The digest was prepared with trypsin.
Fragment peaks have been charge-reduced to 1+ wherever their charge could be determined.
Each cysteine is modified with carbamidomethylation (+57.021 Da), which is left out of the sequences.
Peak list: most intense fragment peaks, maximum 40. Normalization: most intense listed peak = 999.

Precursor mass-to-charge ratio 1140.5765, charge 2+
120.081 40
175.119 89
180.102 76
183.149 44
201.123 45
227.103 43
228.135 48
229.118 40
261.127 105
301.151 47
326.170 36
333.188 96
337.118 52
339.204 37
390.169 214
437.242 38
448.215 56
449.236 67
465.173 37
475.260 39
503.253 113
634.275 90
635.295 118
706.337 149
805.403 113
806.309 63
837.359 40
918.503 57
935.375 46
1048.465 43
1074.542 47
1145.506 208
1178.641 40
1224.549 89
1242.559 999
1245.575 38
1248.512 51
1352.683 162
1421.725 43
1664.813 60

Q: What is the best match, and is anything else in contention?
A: IM[Oxidation]ELINENEFLIVAGETGSGK (prob. 99%)

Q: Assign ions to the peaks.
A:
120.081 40 immonium F
175.119 89 n/a
180.102 76 n/a
183.149 44 n/a
201.123 45 n/a
227.103 43 n/a
228.135 48 int. VAG
229.118 40 n/a
261.127 105 b2
301.151 47 n/a
326.170 36 b3-CH4SO
333.188 96 n/a
337.118 52 n/a
339.204 37 n/a
390.169 214 b3
437.242 38 n/a
448.215 56 n/a
449.236 67 y5
465.173 37 n/a
475.260 39 a4
503.253 113 b4
634.275 90 n/a
635.295 118 y7
706.337 149 y8
805.403 113 y9
806.309 63 n/a
837.359 40 n/a
918.503 57 n/a
935.375 46 n/a
1048.465 43 n/a
1074.542 47 n/a
1145.506 208 n/a
1178.641 40 y12
1224.549 89 n/a
1242.559 999 n/a
1245.575 38 n/a
1248.512 51 n/a
1352.683 162 n/a
1421.725 43 y14
1664.813 60 y16

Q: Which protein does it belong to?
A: RNA helicase (LOC118275053, A0A9R0DTR4, Spodoptera frugiperda), residues 291 to 311 (not unique: other genes encoding it, 2).

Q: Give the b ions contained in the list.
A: b2, b3 and b4.